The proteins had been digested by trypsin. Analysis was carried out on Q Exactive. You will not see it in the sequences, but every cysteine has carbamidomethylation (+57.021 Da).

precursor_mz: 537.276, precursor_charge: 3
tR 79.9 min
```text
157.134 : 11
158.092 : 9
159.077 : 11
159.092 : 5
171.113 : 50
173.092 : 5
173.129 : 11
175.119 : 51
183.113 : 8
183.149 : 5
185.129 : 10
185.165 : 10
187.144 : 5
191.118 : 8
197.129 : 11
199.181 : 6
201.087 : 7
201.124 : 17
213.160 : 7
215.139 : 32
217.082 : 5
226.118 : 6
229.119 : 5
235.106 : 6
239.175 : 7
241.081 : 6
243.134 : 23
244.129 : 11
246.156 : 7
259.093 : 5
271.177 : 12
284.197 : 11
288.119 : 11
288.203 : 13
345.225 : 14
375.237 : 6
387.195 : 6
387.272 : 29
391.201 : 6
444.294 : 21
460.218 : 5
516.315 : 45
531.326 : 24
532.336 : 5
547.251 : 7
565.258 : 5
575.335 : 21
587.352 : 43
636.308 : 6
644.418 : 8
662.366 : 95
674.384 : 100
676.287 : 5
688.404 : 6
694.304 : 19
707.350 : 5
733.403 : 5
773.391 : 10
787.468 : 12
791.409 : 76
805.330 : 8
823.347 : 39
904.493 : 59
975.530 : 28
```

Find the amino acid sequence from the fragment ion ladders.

The neutral mass calculated from the precursor m/z 537.276 and charge 3+ is 1608.806 Da.

Reading the y ions from the C-terminus, with water plus a proton (19.018) as the start:
y1 175.119: +156.101 = R
y2 288.203: +113.084 = L/I
y3 387.272: +99.069 = V
y4 516.315: +129.043 = E
y5 587.352: +71.037 = A
y6 674.384: +87.032 = S
y7 787.468: +113.084 = L/I
Difference between MH+ and the last y ion: 822.35 = an unassigned stretch

Take a proton (1.007) as the start and read the b series from the N-terminus:
b2 244.129: +243.122 = possibly D + K, or R + S (order not shown)
b3 391.201: +147.072 = F
b5 565.258: +174.057 = possibly S + S
b6 694.304: +129.046 = E
b7 823.347: +129.043 = E

Together the steps give <gap 243.122>F<gap 174.057>EELSAEVLR, with each open stretch written as its mass. Read L as L or I.

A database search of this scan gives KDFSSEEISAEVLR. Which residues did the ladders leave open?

243.122 = KD (calculated 243.122)
174.057 = SS (calculated 174.064)
Its calculated mass is 1608.800 Da, and the precursor gives 1608.806.

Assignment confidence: 0.99
Ion assignments:
ion	m/z
y(1)-NH3	158.092
y(1)	175.119
b(2)-H2O	226.118
b(2)	244.129
y(2)-NH3	271.177
internal SAE	288.119
y(2)	288.203
y(3)	387.272
b(3)	391.201
b(4)-H2O	460.218
y(4)	516.315
b(5)-H2O	547.251
b(5)	565.258
y(5)	587.352
y(6)	674.384
b(6)	694.304
y(7)	787.468
b(7)-H2O	805.330
b(7)	823.347